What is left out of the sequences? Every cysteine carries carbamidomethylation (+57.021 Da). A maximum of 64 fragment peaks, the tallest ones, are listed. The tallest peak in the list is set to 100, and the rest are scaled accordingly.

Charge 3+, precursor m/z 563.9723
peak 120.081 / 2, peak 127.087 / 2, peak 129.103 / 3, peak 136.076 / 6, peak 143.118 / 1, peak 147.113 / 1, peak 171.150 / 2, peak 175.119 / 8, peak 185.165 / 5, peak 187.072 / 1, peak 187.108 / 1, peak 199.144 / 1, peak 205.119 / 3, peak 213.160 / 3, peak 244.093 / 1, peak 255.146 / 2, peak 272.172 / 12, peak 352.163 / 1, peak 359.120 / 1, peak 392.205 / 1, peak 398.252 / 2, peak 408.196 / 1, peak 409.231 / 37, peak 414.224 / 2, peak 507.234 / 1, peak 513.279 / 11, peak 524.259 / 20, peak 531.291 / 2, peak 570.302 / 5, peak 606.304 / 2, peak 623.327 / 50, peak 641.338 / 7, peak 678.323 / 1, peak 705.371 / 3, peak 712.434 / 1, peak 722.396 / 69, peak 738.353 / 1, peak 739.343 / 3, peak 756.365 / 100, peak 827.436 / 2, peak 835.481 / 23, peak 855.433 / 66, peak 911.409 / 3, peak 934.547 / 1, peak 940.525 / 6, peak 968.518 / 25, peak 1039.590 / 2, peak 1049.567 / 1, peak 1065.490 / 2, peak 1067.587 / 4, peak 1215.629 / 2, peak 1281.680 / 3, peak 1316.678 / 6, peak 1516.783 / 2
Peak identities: 175.12 (y(1) +R) | 272.17 (y(2) +P) | 409.23 (y(3) +H) | 205.12 (y(3) 2+) | 524.26 (y(4) +D) | 623.33 (y(5) +V) | 722.40 (y(6) +V) | 835.48 (y(7) +I) | 934.55 (y(8) +V) | 1049.57 (y(9) +D) | 398.25 (b(3) +RQI) | 513.28 (b(4) +D) | 570.30 (b(5) +G) | 641.34 (b(6) +A) | 756.37 (b(7) +D) | 855.43 (b(8) +V) | 968.52 (b(9) +I) | 1067.59 (b(10) +V) | 1281.68 (b(12) +VD) | 255.15 (y(2)-NH3) | 392.21 (y(3)-NH3) | 507.23 (y(4)-NH3) | 606.30 (y(5)-NH3) | 705.37 (y(6)-NH3) | 1516.78 (y(14)-NH3) | 738.35 (b(7)-H2O) | 739.34 (b(7)-NH3) | 827.44 (a(8)) | 940.53 (a(9)) | 1039.59 (a(10)) | 171.15 (internal-VV-CO) | 185.17 (internal-VI-CO) | 187.07 (internal-AD) | 199.14 (internal-VV) | 213.16 (internal-VI) | 244.09 (internal-DGA) | 352.16 (internal-VDH) | 359.12 (internal-DGAD)
Peptide matches:
- RQIDGADVIVVDHPR [very strong]
Chemical formula: C72H120N24O23 | Calculated mass: 1688.8958 Da | Intensity explained: 93% | Bond coverage: 12 of 14 | Measured neutral mass: 1688.895 Da

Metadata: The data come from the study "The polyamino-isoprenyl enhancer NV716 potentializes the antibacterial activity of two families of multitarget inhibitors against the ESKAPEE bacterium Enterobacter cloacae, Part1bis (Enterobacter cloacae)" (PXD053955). The biological material was derived from Enterobacter cloacae. Conditions of this sample: strain: ATCC 23355; material: cell lysate; extract: streptavidin enrichment of click-labelled proteins. Digestion: trypsin. Acquisition instrument: Q Exactive Plus. Multiply charged fragments may be listed at their singly charged m/z, since the data were charge-deconvoluted.